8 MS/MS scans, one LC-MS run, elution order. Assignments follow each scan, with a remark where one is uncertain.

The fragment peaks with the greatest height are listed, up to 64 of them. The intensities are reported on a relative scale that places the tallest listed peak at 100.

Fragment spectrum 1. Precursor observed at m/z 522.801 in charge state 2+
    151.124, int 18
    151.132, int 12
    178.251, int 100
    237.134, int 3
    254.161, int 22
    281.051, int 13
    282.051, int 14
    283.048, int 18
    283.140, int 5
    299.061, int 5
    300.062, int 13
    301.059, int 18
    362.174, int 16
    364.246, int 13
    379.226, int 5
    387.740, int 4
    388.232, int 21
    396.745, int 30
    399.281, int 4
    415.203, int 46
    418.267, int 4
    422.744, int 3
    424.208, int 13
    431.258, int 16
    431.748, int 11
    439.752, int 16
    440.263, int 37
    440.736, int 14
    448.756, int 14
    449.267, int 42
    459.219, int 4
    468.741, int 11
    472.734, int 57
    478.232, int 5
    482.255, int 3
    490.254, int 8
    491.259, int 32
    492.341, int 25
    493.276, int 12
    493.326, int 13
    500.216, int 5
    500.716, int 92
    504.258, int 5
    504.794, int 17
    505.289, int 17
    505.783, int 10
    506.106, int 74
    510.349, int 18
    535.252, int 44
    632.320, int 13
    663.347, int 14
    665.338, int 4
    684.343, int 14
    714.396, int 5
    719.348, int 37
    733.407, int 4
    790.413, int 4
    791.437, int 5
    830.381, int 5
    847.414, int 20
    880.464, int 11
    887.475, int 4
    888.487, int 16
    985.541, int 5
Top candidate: not identified
Several fragments fit a peptide of similar m/z: TPQSNRPVM(ox) (2+, m/z 523.26): 362.17 y3; 632.32 y5; 684.34 b6; 719.35 y6; 847.41 y7; 880.46 b8

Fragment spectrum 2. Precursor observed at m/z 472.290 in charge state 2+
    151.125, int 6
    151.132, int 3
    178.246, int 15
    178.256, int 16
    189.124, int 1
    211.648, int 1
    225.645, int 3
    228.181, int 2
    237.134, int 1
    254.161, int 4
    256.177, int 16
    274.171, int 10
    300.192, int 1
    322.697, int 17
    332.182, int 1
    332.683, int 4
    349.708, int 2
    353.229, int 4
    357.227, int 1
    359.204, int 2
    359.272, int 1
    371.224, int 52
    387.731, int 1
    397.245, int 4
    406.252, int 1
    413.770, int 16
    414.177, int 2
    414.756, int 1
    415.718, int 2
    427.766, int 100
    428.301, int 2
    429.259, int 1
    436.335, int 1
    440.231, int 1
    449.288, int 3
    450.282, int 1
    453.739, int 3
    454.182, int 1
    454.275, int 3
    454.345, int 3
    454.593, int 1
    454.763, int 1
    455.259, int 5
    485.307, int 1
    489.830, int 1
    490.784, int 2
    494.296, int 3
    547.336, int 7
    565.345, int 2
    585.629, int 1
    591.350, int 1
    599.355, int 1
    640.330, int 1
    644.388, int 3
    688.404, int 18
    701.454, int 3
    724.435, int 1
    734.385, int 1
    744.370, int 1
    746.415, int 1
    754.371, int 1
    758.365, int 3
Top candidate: RVPPPPPIA
Est. probability: 99%
Mods: none
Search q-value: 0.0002
Marked peaks: 427.77 b8++; 371.22 b7++; 688.40 y7; 322.70 b6++; 256.18 b2; 274.17 b5++; 547.34 b5; 397.25 y4; 353.23 b3; 644.39 b6; 225.65 b4++; 494.30 y5; 228.18 a2; 450.28 b4; 591.35 y6; 599.36 internal PPPPPI; 300.19 y3

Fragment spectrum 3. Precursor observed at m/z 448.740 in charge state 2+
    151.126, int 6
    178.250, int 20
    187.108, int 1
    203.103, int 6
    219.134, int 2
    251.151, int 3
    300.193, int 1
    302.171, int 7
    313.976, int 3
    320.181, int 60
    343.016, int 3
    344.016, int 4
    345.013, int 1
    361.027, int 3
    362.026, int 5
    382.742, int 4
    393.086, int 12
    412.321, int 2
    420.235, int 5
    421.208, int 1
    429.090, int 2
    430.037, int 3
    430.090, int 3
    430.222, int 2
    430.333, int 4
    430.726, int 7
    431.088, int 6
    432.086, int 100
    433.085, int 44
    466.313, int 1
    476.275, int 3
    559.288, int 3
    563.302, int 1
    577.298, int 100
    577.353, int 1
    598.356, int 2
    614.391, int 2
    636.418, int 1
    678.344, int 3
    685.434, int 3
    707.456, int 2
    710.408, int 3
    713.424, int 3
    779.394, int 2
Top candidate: GLYSGVTTV
Est. probability: 99%
Mods: none
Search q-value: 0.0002
Protein match: Ribonucleoside-diphosphate reductase large subunit (RRM1, P23921)
Taxon: Homo sapiens
Marked peaks: 577.30 b6; 320.18 y3; 302.17 y3-H2O; 203.10 internal TT; 559.29 b6-H2O; 678.34 b7; 476.28 y5; 779.39 b8; 219.13 y2; 421.21 b4; 563.30 y6

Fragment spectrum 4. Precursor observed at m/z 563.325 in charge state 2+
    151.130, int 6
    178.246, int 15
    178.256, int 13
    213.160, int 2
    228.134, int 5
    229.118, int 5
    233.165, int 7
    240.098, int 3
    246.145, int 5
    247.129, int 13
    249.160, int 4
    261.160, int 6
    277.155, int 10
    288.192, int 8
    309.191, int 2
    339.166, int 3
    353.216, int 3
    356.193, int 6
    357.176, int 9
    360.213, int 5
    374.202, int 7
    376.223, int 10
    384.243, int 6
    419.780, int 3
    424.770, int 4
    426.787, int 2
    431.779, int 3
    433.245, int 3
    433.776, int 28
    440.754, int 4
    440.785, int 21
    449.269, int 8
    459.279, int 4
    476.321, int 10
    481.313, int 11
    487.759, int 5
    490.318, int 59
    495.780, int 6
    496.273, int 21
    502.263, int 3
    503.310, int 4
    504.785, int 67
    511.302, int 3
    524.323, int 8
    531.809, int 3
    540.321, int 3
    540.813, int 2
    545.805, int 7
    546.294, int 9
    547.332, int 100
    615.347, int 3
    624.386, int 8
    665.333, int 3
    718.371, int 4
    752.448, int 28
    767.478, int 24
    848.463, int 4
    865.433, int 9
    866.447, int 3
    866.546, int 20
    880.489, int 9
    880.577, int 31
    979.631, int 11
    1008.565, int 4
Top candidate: FLLHIQQQV
Est. probability: 99%
Mods: none
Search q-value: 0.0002
Protein match: Protein transport protein Sec24A (SEC24A, O95486)
Taxon: Homo sapiens
Marked peaks: 504.79 b8++; 752.45 b6; 496.27 b8-NH3++; 357.18 y3-NH3; 624.39 b5; 374.20 y3; 233.17 a2; 495.78 b8-H2O++; 356.19 y3-H2O; 261.16 b2; 228.13 y2-H2O; 229.12 y2-NH3; 246.15 y2; 1008.57 b8; 440.75 b7++; 848.46 y7-NH3; 511.30 b4; 433.25 y7++; 502.26 y4; 615.35 y5

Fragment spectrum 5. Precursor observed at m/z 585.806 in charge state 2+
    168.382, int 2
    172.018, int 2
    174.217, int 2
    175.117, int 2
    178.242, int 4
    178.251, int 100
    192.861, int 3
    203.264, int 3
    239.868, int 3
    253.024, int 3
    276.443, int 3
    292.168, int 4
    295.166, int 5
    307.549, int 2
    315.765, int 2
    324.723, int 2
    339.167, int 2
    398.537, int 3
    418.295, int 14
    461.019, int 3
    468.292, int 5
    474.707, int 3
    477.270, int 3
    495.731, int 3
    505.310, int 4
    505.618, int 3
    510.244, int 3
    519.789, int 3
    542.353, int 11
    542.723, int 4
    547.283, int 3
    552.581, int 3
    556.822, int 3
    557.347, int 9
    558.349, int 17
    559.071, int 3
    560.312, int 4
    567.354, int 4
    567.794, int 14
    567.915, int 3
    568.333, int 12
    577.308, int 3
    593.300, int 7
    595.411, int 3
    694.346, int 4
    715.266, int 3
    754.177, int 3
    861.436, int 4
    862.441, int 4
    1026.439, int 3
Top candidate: no reliable match

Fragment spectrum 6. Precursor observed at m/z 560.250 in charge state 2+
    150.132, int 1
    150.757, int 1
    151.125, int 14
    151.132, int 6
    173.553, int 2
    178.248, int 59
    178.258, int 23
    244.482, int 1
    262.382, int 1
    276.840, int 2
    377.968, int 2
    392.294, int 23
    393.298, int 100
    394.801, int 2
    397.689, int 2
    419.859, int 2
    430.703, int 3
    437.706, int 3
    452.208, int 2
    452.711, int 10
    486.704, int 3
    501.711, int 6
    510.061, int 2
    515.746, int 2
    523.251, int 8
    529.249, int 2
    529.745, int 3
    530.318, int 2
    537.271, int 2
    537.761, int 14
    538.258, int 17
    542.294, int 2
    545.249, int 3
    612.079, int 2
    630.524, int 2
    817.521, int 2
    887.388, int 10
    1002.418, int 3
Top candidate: not identified

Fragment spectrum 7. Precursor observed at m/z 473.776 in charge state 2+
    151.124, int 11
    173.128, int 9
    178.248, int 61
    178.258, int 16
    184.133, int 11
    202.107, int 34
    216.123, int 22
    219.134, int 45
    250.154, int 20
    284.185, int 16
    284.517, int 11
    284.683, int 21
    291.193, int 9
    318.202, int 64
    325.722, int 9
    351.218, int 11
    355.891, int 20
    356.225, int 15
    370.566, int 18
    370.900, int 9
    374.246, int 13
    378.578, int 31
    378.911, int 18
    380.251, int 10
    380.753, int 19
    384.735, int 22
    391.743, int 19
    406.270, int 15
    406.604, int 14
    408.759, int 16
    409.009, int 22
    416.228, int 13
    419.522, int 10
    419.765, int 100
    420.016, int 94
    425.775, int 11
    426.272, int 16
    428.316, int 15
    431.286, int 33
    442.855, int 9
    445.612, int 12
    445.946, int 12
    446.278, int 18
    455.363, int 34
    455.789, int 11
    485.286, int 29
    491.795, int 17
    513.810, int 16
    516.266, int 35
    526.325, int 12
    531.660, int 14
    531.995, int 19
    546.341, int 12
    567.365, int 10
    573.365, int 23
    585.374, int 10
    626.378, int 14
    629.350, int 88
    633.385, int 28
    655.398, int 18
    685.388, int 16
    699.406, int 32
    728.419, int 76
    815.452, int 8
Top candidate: SLSDLLVSL
Est. probability: 85%
Also possible: TTAEILVTV, probability 10%
Mods: none
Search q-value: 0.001
Protein match: Opsin-3 (OPN3, Q9H1Y3)
Taxon: Homo sapiens
Marked peaks under the best match: 629.35 b6; 728.42 b7; 318.20 y3; 219.13 y2; 516.27 b5; 431.29 y4; 173.13 a2; 815.45 b8

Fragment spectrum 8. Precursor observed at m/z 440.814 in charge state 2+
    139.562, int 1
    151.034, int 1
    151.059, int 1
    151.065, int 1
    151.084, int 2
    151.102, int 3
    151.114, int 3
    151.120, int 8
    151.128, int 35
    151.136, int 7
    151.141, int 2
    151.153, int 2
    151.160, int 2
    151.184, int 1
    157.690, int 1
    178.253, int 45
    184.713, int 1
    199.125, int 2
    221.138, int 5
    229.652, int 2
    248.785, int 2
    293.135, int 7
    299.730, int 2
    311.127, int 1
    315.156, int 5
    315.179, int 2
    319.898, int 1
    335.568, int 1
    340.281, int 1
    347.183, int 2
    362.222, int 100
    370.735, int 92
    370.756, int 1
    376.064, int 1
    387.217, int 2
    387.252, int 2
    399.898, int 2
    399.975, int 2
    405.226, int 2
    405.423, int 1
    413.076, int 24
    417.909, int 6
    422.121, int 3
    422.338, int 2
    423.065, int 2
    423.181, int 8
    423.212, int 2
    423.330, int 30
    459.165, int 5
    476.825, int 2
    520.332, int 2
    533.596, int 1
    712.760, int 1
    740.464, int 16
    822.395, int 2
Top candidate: no peptide assigned

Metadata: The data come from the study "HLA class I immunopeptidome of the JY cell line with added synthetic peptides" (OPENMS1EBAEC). Sample source (organism): Homo sapiens. Recorded for this sample: strain: JY cell line. No digest: the peptides were measured without adding a protease. The technique used to fragment the peptides was CID.